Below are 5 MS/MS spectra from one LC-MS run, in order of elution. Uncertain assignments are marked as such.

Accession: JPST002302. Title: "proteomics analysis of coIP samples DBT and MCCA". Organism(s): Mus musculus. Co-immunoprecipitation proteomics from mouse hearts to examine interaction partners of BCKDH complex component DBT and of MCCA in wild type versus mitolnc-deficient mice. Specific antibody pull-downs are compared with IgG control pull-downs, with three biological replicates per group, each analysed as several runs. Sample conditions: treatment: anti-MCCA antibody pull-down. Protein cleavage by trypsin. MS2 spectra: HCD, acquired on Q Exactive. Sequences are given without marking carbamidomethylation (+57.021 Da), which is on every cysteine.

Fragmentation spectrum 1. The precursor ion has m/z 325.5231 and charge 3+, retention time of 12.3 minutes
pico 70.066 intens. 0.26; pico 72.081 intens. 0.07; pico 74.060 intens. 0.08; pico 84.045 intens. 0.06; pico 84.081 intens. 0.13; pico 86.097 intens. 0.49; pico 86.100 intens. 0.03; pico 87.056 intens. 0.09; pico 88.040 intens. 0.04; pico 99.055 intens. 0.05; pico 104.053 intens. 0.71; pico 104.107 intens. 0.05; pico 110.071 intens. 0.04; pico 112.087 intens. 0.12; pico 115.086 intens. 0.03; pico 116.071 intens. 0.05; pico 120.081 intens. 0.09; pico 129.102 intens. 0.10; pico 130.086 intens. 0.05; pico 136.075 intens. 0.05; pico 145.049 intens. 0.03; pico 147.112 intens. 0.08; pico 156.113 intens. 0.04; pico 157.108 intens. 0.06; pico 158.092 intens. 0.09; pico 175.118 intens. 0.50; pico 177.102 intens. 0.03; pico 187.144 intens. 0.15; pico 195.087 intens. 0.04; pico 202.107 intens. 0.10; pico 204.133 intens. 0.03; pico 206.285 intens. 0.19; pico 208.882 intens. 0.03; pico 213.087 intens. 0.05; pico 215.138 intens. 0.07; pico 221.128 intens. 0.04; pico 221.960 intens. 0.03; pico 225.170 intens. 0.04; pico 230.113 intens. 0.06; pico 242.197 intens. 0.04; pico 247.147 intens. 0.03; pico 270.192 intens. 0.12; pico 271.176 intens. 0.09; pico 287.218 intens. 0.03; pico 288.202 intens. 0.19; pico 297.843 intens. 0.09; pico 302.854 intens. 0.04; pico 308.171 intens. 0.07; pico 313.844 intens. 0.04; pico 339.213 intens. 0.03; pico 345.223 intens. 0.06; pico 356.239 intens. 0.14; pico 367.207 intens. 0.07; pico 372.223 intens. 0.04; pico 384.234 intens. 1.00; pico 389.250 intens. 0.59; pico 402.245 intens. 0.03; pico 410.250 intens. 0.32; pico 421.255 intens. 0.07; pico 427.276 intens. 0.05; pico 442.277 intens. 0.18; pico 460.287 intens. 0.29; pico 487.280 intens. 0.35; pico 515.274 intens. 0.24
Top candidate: RLNMATLR
Confidence in the match: confident, 99%
Fragment assignments:
- 384.234: b3
- 104.053: imm M
- 389.250: y3
- 175.118: y1
- 86.097: imm L/I
- 487.280: a4
- 460.287: y4
- 515.274: b4
- 288.202: y2
- 442.277: y4-H2O
- 187.144: int TL-CO
- 356.239: a3
- 270.192: b2
- 112.087: imm R-NH3
- 271.176: y2-NH3
- 158.092: y1-NH3
- 87.056: imm N
- 74.060: imm T
- 215.138: int TL
- 367.207: b3-NH3
- 157.108: y1-H2O
- 242.197: a2
- 372.223: y3-NH3

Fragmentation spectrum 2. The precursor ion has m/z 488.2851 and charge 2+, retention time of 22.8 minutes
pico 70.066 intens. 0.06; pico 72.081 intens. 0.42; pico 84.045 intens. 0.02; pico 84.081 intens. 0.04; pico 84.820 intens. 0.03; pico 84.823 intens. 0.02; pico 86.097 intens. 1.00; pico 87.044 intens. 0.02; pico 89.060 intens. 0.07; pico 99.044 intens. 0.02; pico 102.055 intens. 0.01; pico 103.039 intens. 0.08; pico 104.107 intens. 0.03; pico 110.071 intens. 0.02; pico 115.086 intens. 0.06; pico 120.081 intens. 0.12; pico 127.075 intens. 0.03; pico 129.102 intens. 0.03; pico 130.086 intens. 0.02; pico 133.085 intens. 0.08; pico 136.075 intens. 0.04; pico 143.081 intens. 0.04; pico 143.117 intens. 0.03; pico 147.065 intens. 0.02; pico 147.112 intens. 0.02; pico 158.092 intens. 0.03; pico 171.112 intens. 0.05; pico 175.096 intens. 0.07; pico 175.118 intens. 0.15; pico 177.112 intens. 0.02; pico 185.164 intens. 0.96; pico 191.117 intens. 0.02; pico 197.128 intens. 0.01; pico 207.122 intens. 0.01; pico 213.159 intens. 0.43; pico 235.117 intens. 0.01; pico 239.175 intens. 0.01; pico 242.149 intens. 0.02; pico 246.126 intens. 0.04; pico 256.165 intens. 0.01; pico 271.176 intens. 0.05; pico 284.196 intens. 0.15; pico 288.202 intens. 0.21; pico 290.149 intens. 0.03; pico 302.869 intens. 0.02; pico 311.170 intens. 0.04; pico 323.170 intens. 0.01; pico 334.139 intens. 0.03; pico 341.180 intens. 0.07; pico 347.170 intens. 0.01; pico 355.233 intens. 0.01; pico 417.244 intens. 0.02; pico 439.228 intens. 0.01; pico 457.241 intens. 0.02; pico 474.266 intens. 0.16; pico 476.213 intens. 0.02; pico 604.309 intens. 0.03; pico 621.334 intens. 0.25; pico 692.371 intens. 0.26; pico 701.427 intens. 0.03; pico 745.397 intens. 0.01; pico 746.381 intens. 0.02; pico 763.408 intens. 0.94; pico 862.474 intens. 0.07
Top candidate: LVAAFGELR
Confidence in the match: confident, 99%
Fragment assignments:
- 86.097: imm L/I
- 185.164: a2
- 763.408: y7
- 213.159: b2
- 72.081: imm V
- 692.371: y6
- 621.334: y5
- 288.202: y2
- 474.266: y4
- 284.196: b3
- 175.118: y1
- 120.081: imm F
- 862.474: y8
- 115.086: int AA-CO
- 271.176: y2-NH3
- 171.112: int VA
- 311.170: y5^2
- 143.081: int AA
- 334.139: int FGE
- 604.309: y5-NH3
- 143.117: int VA-CO
- 158.092: y1-NH3
- 290.149: int AAF
- 242.149: int VAA
- 746.381: y7-NH3
- 457.241: y4-NH3
- 84.045: imm E-H2O
- 417.244: y3
- 102.055: imm E
- 347.170: int AAFG
- 355.233: b4
- 745.397: y7-H2O

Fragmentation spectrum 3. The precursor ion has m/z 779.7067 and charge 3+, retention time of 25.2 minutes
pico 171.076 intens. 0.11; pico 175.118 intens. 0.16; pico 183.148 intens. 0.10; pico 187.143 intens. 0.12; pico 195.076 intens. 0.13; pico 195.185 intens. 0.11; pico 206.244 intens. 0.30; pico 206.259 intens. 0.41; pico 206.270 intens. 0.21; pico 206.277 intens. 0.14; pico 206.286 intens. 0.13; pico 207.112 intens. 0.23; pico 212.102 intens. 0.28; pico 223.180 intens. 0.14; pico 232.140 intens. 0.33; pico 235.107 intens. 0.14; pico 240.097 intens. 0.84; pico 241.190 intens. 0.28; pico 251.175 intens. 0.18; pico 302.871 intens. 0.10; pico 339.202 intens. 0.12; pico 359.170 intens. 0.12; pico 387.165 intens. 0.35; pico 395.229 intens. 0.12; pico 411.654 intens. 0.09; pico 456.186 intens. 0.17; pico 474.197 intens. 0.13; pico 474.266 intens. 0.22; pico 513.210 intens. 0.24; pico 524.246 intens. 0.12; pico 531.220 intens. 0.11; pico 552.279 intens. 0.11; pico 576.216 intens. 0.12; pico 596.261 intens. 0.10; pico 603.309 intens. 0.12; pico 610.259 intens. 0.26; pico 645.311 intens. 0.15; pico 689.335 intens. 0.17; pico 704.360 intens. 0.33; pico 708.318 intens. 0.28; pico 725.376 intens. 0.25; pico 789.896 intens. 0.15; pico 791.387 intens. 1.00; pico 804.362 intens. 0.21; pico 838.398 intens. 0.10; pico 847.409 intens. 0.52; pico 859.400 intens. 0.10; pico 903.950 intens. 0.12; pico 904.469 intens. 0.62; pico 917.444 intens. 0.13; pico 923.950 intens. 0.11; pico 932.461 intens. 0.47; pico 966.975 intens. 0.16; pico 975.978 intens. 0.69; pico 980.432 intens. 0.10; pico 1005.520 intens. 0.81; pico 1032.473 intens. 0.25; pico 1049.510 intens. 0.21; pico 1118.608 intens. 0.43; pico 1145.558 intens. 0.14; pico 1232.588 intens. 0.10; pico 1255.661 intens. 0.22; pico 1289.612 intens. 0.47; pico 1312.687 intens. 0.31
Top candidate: (-17.03)-QQFSGIDEHGHLTISTELEGR
Confidence in the match: confident, 99%
Fragment assignments:
- 791.387: y7
- 240.097: b2
- 1005.520: y9
- 975.978: y18^2
- 904.469: y8
- 847.409: y15^2
- 932.461: y17^2
- 1118.608: y10
- 387.165: b3
- 704.360: y6
- 232.140: y2
- 1312.687: y12
- 708.318: b13-H2O^2
- 212.102: a2
- 610.259: b11^2
- 725.376: y13^2
- 207.112: int FS-CO
- 474.266: y4
- 1255.661: y11
- 1049.510: y19^2
- 456.186: b4-H2O
- 175.118: y1
- 966.975: y18-H2O^2
- 789.896: y14^2
- 235.107: int FS
- 474.197: b4
- 359.170: a3
- 603.309: y5
- 903.950: y16^2
- 923.950: y17-NH3^2
- 531.220: b5
- 859.400: b16-NH3^2
- 838.398: y15-H2O^2

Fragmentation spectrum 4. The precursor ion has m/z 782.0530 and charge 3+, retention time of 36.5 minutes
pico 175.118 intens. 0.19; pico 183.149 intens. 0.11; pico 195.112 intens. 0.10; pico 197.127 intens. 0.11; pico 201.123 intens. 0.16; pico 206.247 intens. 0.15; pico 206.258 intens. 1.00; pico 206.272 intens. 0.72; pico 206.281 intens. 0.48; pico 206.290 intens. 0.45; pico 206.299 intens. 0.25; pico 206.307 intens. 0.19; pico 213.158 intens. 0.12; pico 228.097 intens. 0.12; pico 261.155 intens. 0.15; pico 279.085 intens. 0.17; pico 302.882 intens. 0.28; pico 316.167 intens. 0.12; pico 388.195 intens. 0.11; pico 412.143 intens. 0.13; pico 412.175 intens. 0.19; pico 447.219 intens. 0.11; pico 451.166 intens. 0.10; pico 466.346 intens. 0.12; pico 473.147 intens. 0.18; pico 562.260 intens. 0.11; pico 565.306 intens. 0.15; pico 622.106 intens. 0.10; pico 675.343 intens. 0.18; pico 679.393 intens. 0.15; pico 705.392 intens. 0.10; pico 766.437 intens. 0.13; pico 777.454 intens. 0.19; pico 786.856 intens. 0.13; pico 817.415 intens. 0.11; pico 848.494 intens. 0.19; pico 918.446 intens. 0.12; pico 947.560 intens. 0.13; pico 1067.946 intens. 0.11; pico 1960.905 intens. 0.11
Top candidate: not identified

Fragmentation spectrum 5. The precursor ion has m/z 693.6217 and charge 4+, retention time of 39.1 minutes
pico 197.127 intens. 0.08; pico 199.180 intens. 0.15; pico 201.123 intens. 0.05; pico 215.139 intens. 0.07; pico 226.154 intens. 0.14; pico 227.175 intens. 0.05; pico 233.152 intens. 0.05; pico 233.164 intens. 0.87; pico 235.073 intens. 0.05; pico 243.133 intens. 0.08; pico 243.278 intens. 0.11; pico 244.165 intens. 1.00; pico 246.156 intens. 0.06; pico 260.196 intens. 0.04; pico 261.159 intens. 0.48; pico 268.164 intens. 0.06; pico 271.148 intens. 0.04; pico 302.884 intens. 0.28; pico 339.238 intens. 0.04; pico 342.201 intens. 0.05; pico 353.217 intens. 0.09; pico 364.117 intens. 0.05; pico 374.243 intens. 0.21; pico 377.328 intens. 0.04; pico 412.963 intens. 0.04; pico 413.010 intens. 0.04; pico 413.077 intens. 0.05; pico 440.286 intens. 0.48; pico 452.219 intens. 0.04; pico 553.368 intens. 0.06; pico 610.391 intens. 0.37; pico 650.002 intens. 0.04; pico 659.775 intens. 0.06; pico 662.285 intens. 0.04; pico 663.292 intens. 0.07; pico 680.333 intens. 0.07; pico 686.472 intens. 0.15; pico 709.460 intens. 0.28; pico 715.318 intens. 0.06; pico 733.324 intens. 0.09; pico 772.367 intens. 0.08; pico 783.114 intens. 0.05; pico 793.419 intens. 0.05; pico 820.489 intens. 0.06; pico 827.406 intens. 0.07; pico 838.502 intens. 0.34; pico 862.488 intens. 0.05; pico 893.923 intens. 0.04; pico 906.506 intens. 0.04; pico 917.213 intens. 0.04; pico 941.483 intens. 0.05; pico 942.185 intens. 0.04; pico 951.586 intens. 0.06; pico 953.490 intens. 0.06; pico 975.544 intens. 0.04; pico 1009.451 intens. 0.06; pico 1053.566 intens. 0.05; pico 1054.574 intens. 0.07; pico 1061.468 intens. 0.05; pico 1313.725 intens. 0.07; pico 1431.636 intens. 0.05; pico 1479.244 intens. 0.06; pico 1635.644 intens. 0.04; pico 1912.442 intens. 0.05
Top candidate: FILLDNTVHLFSM(+15.99)EGSIEVGIPVPK
Confidence in the match: fairly confident, 90%
Fragment assignments:
- 244.165: y2
- 233.164: a2
- 261.159: b2
- 440.286: y4
- 610.391: y6
- 838.502: y8
- 709.460: y7
- 374.243: b3
- 199.180: int IL-CO
- 226.154: y2-H2O
- 197.127: int PV
- 243.133: int IE
- 1313.725: b11
- 215.139: int IE-CO
- 1054.574: b9+i
- 820.489: y8-H2O
- 268.164: int GIP
- 553.368: y5
- 951.586: y9
- 227.175: int IL
- 1053.566: b9
- 342.201: int LLD
- 201.123: int TV
- 364.117: int SM(+15.99)E
- 235.073: int SM(+15.99)